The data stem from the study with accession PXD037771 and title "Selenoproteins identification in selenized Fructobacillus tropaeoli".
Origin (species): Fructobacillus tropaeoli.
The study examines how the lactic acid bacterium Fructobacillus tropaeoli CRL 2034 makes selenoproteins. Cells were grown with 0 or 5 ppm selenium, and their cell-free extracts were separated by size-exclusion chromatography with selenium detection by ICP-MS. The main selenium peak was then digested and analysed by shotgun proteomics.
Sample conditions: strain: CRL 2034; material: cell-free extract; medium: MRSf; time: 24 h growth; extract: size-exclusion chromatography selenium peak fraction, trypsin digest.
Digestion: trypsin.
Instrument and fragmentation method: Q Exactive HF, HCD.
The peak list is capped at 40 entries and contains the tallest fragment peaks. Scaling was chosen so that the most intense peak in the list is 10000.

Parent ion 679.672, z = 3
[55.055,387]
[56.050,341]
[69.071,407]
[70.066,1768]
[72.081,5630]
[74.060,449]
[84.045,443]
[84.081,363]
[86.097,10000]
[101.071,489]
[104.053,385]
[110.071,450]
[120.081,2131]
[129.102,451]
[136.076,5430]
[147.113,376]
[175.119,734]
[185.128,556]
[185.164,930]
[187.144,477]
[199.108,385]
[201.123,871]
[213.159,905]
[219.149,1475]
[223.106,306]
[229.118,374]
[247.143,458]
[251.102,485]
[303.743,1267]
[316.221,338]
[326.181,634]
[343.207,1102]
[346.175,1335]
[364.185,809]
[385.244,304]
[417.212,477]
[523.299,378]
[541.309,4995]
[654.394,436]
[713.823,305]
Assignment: VIMELM(ox)DAVDSYIPTPAR
Assignment confidence: tentative
Not ruled out: VIM(ox)ELMDAVDSYIPTPAR (doubtful)
The fragments leave the site open.
Measured neutral mass: 2035.994 Da
What each peak is, assuming the first:
[55.055,387] = unassigned
[56.050,341] = unassigned
[69.071,407] = unassigned
[70.066,1768] = imm P
[72.081,5630] = imm V
[74.060,449] = imm T
[84.045,443] = imm E-18
[84.081,363] = unassigned
[86.097,10000] = imm L/I
[101.071,489] = unassigned
[104.053,385] = imm M
[110.071,450] = unassigned
[120.081,2131] = unassigned
[129.102,451] = unassigned
[136.076,5430] = imm Y
[147.113,376] = unassigned
[175.119,734] = y1
[185.128,556] = unassigned
[185.164,930] = a2
[187.144,477] = unassigned
[199.108,385] = int(PT)
[201.123,871] = unassigned
[213.159,905] = b2
[219.149,1475] = unassigned
[223.106,306] = int(SY-28)
[229.118,374] = unassigned
[247.143,458] = unassigned
[251.102,485] = int(SY)
[303.743,1267] = unassigned
[316.221,338] = unassigned
[326.181,634] = y3-17
[343.207,1102] = y3
[346.175,1335] = int(SYI-18)
[364.185,809] = int(SYI)
[385.244,304] = unassigned
[417.212,477] = unassigned
[523.299,378] = y5-18
[541.309,4995] = y5
[654.394,436] = y6
[713.823,305] = unassigned